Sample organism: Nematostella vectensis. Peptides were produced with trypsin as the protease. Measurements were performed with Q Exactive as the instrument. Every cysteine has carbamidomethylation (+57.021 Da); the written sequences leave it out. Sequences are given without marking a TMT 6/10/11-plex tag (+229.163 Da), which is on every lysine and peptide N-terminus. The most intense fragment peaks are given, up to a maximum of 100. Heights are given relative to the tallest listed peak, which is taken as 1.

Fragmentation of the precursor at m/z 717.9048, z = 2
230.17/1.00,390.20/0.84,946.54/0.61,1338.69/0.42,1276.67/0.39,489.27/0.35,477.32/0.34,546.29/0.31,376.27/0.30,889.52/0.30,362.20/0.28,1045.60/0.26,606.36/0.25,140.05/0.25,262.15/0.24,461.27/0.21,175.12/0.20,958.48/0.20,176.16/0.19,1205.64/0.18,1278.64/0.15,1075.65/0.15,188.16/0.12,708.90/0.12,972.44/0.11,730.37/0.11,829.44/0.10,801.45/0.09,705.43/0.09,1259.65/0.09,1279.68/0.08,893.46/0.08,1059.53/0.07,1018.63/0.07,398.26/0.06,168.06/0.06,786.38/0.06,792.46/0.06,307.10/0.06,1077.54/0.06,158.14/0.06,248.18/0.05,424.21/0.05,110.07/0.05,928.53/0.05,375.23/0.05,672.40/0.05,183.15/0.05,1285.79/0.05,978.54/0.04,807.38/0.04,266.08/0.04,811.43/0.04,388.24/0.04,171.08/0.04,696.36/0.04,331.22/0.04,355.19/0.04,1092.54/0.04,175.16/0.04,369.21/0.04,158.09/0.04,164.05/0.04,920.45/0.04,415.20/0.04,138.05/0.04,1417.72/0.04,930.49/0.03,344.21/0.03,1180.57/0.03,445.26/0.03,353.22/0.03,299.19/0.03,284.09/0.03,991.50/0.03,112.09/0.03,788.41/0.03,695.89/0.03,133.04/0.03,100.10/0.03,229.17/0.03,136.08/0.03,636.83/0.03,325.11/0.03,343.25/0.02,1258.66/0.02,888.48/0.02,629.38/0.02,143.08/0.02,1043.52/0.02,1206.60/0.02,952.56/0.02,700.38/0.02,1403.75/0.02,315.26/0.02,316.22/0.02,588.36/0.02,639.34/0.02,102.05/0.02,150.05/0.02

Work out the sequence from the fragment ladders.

The 2+ precursor at m/z 717.9048 corresponds to a neutral mass of 1433.795 Da.

y series from the C-terminal end, starting value H2O + H+ (19.018):
y1 376.27: +357.25 = K(+229.16)
y2 477.32: +101.05 = T
y3 606.36: +129.04 = E
y4 705.43: +99.07 = V
y5 792.46: +87.03 = S
y6 889.52: +97.06 = P
y7 946.54: +57.02 = G
y8 1045.60: +99.06 = V
What is left from the last y ion to MH+: 389.20 = C(+57.02) with the terminal +229.16

b series, reading in from the N-terminus, initial value a proton (1.007):
b1 390.20: +389.19 = C(+57.02) with the terminal +229.16
b2 489.27: +99.07 = V
b3 546.29: +57.02 = G
b5 730.37: +184.08 = a gap that fits P + S (order open)
b6 829.44: +99.07 = V
b7 958.48: +129.04 = E
b8 1059.53: +101.05 = T
From: last b ion; to: whole peptide (MH+ - H2O); difference: 357.26 = K(+229.16)

The assignment is CVGPSVETK, and calculation gives its mass as 1433.795 Da.

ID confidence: 0.99
Marked peaks: 102.05 [imm. E], 133.04 [imm. C(cam)], 230.17 [whole tag], 344.21 [y4-H2O++], 353.22 [y4++], 362.20 [a1], 376.27 [y1], 390.20 [b1], 445.26 [y6++], 461.27 [a2], 477.32 [y2], 489.27 [b2], 546.29 [b3], 588.36 [y3-H2O], 606.36 [y3], 705.43 [y4], 708.90 [p-H2O++], 730.37 [b5], 792.46 [y5], 801.45 [a6], 811.43 [b6-H2O], 829.44 [b6], 889.52 [y6], 928.53 [y7-H2O], 930.49 [a7], 946.54 [y7], 958.48 [b7], 1045.60 [y8], 1059.53 [b8]